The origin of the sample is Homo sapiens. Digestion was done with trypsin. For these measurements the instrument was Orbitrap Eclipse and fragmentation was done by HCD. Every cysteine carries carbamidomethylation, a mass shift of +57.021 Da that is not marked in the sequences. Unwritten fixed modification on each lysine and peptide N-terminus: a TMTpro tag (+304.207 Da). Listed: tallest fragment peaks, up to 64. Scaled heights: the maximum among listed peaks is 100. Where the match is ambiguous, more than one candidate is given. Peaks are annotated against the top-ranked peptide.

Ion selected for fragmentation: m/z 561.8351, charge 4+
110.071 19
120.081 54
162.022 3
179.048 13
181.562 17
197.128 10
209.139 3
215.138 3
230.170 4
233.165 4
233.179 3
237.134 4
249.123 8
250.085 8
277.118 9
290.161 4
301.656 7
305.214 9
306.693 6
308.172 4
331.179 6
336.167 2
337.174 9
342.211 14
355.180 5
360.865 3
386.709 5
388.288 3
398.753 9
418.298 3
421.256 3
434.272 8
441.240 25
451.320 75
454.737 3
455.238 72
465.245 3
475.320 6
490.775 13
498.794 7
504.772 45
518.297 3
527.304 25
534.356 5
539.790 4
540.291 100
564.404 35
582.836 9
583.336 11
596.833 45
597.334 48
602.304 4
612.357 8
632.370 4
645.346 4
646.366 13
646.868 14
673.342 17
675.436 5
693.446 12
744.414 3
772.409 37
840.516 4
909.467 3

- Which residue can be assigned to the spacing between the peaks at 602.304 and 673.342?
  Difference 71.038, in line with alanine (A) (residue mass 71.037).

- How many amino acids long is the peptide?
  Residue count: 14.

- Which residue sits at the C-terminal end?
  K = lysine.

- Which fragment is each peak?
  451.320 is y1 | 564.404 is y2 | 693.446 is y3 | 840.516 is y4 | 465.245 is b1 | 602.304 is b2 | 301.656 is b2++ | 673.342 is b3 | 337.174 is b3++ | 772.409 is b4 | 386.709 is b4++ | 909.467 is b5 | 455.238 is b5++ | 504.772 is b6++ | 540.291 is b7++ | 596.833 is b8++ | 646.366 is b9++ | 675.436 is y3-H2O | 645.346 is a3 | 744.414 is a4 | 209.139 is internal VH-CO | 237.134 is internal VH | 249.123 is internal FE-CO | 277.118 is internal FE | 308.172 is internal HAV | 421.256 is internal HVAL | 110.071 is H immonium | 120.081 is F immonium | 305.214 is cleaved tag | 597.334 is b8++ isotope | 646.868 is b9++ isotope

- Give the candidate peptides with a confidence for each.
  {"CHAVHVALVLFELK": "secure"}

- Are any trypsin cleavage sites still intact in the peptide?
  No missed sites.

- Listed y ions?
  y1, y2, y3 and y4.